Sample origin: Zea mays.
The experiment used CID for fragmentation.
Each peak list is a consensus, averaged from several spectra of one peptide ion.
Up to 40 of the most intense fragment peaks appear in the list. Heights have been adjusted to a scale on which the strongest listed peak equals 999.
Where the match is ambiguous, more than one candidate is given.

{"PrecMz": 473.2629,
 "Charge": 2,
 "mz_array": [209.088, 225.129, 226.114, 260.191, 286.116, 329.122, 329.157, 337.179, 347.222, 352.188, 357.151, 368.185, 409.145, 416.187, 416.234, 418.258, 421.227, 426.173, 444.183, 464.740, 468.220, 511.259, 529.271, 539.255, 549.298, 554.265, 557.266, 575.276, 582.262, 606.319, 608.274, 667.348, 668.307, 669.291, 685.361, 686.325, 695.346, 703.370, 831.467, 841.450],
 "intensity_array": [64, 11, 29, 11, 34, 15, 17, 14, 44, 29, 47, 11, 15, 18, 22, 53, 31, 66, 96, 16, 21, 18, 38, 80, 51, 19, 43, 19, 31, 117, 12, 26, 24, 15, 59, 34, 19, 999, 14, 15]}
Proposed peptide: NKPGMASIK [99%]
Modifications: none; Monoisotopic mass: 944.5113 Da; Intensity explained: 78%; Order not shown by the fragments: I8-K9
Explained peaks: 225.129 -> b2-H2O+ | 226.114 -> b2-NH3+ | 260.191 -> y2+ | 286.116 -> internal-PGM | 347.222 -> y3+ | 352.188 -> y7++ | 357.151 -> internal-PGMA | 416.234 -> y8++ | 418.258 -> y4+ | 444.183 -> internal-PGMAS | 464.740 -> p-NH3++ | 549.298 -> y5+ | 557.266 -> internal-PGMASI | 582.262 -> b6-NH3+ | 606.319 -> y6+ | 668.307 -> b7-H2O+ | 669.291 -> b7-NH3+ | 685.361 -> y7-H2O+ | 686.325 -> b7+ | 703.370 -> y7+ | 831.467 -> y8+